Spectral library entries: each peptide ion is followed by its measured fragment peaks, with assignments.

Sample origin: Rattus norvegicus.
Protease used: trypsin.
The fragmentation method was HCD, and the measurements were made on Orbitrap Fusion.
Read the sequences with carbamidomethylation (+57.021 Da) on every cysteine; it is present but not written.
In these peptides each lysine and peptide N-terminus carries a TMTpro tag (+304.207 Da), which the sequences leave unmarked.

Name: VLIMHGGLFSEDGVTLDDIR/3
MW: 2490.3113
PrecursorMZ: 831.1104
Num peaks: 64
120.0809 30 imm(F)
136.0759 16
158.0924 9 y1-NH3
173.4965 9
173.5011 63
175.1191 36 y1
179.1697 6
195.0875 10 int HG
230.1707 12
233.1802 11
281.6797 9
288.2032 100 y2
291.1466 7
305.2148 26 cleaved tag
313.2166 6
315.1667 6
323.2026 6
323.2251 13
326.1277 7 int MHG
348.2568 14
355.2634 8
366.2673 10
376.2875 8 a1
388.2878 8
403.2303 11 y3
404.2831 29 b1
423.1872 8
435.7819 12
442.9059 6
442.9234 6
445.7290 6
449.7792 28 b5 2+
451.3205 22
478.2898 48 b6 2+
504.2064 6
506.8007 62 b7 2+
517.3673 47 b2
549.3450 40
558.2731 6
563.3425 26 b8 2+
564.4062 6
622.8806 6
630.4511 57 b3
631.3414 7 y5
642.3547 7
671.8384 7
685.6810 7
732.3886 10 y6
749.3913 9
753.4277 6
761.4918 57 b4
802.4273 7 b12 2+
802.9260 9 b12 2+ iso1
844.4493 6
888.4786 43 y8
920.7195 6
930.3557 6
1003.5014 9 y9
1022.5464 7
1219.5775 23 y11
1350.4208 6
1366.6490 13 y12
1593.7809 10 y15
1680.8861 6
P(correct): 0.99

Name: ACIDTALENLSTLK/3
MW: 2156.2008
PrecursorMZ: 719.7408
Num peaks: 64
157.1337 4 int AL-CO
173.4994 6
185.1286 3 int AL
199.0714 9
200.1395 8 int NL-CO
215.1392 4 int TL
226.0824 8 int EN-H2O
228.1345 6 int NL
229.1185 3 int ID
230.1704 9
233.1804 5
243.1341 15 int LE
244.0930 8 int EN
268.6449 5
305.2148 9 cleaved tag
311.1896 4
312.1557 9
325.1871 11
357.1772 12 int LEN
376.2519 13 b1
378.2407 14
382.7007 9
388.2884 5
407.7592 4
411.2115 3
412.7515 20
415.2146 4
419.2270 4
421.7569 21
424.2192 46
433.2244 39
445.7403 8
450.3174 5
451.3203 100 y1
459.7377 70
468.7430 18
469.2936 12
478.2989 6
519.3468 5
525.2852 7
536.2827 36 b2
551.8334 5
564.4045 37 y2
614.3840 7
618.4152 12
621.3721 3 a3
649.3668 20 b3
665.4525 25 y3
703.3700 12
716.4634 8
734.4738 4 y4-H2O
752.4844 42 y4
764.3940 29 b4
842.4969 3
847.4309 16 b5-H2O
865.4416 20 b5
865.5685 4 y5
908.4840 5 a6
918.4680 10 b6-H2O
936.4789 58 b6
979.6114 4 y6
1049.5624 13 b7
1178.6053 8 b8
1292.6481 4 b9
P(correct): 0.99

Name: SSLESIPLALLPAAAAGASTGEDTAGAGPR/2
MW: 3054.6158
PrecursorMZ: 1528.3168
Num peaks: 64
138.0549 4
173.4986 36
183.1491 3 int IP-CO
211.1441 5 int IP
230.1702 9
232.1769 5
240.1340 4 int PAA
272.1719 4 y2
282.1814 15 int PLA
305.2144 16 cleaved tag
312.1562 4
312.1667 8 y3-NH3
329.1935 6 y3
367.2705 5
376.2879 4
392.2467 30 b1
395.2654 14 int IPLA
404.2827 7
451.3205 11
457.2521 6 y5
461.2685 4 b2-H2O
479.2785 18 b2
480.3553 4
505.3298 5
508.3484 5 int PLALL
564.3679 14 a3
574.3516 6 b3-H2O
592.3620 22 b3
619.3734 8
629.3364 52 y7
693.4105 6 a4
710.4020 4
721.4049 65 b4
744.3636 7 y8
780.4427 14 a5
790.4264 38 b5-H2O
808.4369 100 b5
875.5171 10
893.5259 35 a6
903.5106 47 b6-H2O
920.5247 4
921.5206 89 b6
930.4325 4 y10
1018.5728 6 b7
1031.4716 5 y11
1031.5287 5
1118.5020 7 y12
1131.6564 11 b8
1202.6952 12 b9
1211.3818 4
1246.5623 8 y14
1303.7574 4
1305.7528 4
1315.7793 8 b10
1318.5981 6
1388.6342 5 y16
1459.6611 4
1460.6755 5
1558.5468 4
1627.7648 16 y19
1628.7676 34
1740.8491 4 y20
1854.9351 6
1925.9785 4
P(correct): 0.99